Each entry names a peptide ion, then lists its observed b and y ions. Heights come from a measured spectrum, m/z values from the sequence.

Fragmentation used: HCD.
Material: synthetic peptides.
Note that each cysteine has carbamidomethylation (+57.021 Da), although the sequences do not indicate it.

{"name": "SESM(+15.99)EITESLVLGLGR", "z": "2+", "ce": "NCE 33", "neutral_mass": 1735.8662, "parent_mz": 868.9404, "peak_list": [[175.119,1000,"y1"],[217.082,32,"b2"],[232.140,30,"y2"],[304.114,26,"b3"],[402.246,75,"y4"],[515.330,66,"y5"],[614.398,46,"y6"],[727.482,29,"y7"],[814.515,72,"y8"],[943.557,91,"y9"],[1044.605,268,"y10"],[1157.689,75,"y11"],[1286.731,61,"y12"],[1562.762,70,"b15"]]}

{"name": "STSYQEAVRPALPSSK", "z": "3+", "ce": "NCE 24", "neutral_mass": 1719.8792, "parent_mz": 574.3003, "peak_list": [[161.092,120,"y3^2"],[189.087,160,"b2"],[418.230,30,"y4"],[428.256,30,"y8^2"],[477.790,20,"y9^2"],[513.309,40,"y10^2"],[577.830,120,"y11^2"],[641.859,220,"y12^2"],[699.404,30,"y7"],[723.391,210,"y13^2"],[766.907,1000,"y14^2"],[817.431,30,"y15^2"]]}

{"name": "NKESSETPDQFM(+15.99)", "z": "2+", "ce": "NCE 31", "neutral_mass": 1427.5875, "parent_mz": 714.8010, "peak_list": [[166.053,910,"y1"],[243.145,120,"b2"],[313.122,840,"y2"],[372.188,130,"b3"],[441.180,70,"y3"],[459.220,110,"b4"],[546.252,60,"b5"],[556.207,20,"y4"],[558.744,40,"b10^2"],[632.278,40,"b11^2"],[653.260,1000,"y5"],[675.294,210,"b6"],[754.308,290,"y6"],[776.342,560,"b7"],[988.422,120,"b9"],[1116.480,300,"b10"],[1263.549,140,"b11"]]}

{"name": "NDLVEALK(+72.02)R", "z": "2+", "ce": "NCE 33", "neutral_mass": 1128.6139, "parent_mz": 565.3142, "peak_list": [[175.119,120,"y1"],[230.077,488,"b2"],[343.161,554,"b3"],[375.235,76,"y2"],[394.237,8,"y6^2"],[442.230,30,"b4"],[488.319,111,"y3"],[559.356,340,"y4"],[571.272,5,"b5"],[642.309,5,"b6"],[688.399,1000,"y5"],[787.467,793,"y6"],[900.551,256,"y7"],[1015.578,36,"y8"]]}

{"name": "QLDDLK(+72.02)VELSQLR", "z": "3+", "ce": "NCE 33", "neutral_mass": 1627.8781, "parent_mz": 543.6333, "peak_list": [[175.119,169,"y1"],[242.150,81,"b2"],[252.150,25,"y4^2"],[288.203,103,"y2"],[357.177,99,"b3"],[393.206,65,"b6^2"],[416.262,114,"y3"],[472.204,159,"b4"],[503.294,710,"y4"],[585.288,250,"b5"],[616.378,743,"y5"],[745.420,1000,"y6"],[785.404,150,"b6"],[844.489,692,"y7"],[884.472,32,"b7"],[1013.515,29,"b8"],[1044.605,16,"y8"]]}

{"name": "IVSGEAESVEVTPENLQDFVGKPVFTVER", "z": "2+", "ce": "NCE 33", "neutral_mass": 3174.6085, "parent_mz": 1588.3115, "peak_list": [[175.119,194,"y1"],[213.160,80,"b2"],[304.162,80,"y2"],[486.256,56,"b5"],[504.278,119,"y4"],[651.346,111,"y5"],[686.336,125,"b7"],[773.368,84,"b8"],[847.467,1000,"y7"],[1001.479,55,"b10"],[1032.584,365,"y9"],[1131.652,92,"y10"],[1278.720,245,"y11"],[1521.806,63,"y13"],[1975.028,177,"y17"]]}